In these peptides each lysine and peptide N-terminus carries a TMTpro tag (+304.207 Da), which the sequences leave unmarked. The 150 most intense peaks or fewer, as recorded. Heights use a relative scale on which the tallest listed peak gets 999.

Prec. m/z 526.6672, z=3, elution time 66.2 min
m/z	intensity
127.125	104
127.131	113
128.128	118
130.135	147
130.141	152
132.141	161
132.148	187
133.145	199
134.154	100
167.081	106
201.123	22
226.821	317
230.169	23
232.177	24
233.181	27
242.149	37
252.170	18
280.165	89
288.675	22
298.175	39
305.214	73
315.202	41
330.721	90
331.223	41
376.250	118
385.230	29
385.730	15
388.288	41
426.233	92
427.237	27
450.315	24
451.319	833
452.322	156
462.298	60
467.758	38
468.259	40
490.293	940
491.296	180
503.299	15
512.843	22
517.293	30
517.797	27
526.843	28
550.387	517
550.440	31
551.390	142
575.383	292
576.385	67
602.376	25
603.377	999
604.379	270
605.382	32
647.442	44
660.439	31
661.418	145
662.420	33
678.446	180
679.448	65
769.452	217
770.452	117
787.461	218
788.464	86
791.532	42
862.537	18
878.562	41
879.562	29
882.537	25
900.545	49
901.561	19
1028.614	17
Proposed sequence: ANIPSLQVK
Est. probability: 0.99
Elemental formula: C59[13C]14H126N14[15N]4O19
Precursor mass error: -0.0 ppm
Cleavages seen: 8 of 8
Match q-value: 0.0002
Source protein: Translocation and assembly module TamB C-terminal domain-containing protein (Bd2494, Q6MKB2)
Location: 187-195
Taxon: Bdellovibrio bacteriovorus
Observed mass: 1576.980 Da
Order taken from the database: none
Labelled peaks:
127.125	reporter ion
127.131	reporter ion
128.128	reporter ion
130.135	reporter ion
130.141	reporter ion
132.141	reporter ion
132.148	reporter ion
133.145	reporter ion
134.154	reporter ion
201.123	internal-SL
242.149	internal-LQ
280.165	internal-IPS-H2O
298.175	internal-IPS
305.214	cleaved tag
376.250	b1
426.233	internal-PSLQ
427.237	internal-PSLQ 13C
451.319	y1
452.322	y1 13C
462.298	a2
490.293	b2
491.296	b2 13C
550.387	y2
551.390	y2 13C
575.383	a3
576.385	a3 13C
603.377	b3
604.379	b3 13C
605.382	b3 13C2
660.439	y3-H2O
661.418	y3-NH3
662.420	y3-NH3 13C
678.446	y3
679.448	y3 13C
769.452	b5-H2O
770.452	b5-H2O 13C
787.461	b5
788.464	b5 13C
791.532	y4
878.562	y5
879.562	y5 13C
882.537	b6-H2O
900.545	b6

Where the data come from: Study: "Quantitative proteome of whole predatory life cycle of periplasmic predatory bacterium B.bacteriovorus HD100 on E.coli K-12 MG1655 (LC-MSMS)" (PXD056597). The sample originates from Bdellovibrio bacteriovorus HD100. Sample details: strain: HD100 and K-12 MG1655; material: cell pellet; genotype: wild type; medium: Ca/HEPES buffer. Proteins were subjected to digestion with trypsin. Recorded on Orbitrap Fusion Lumos.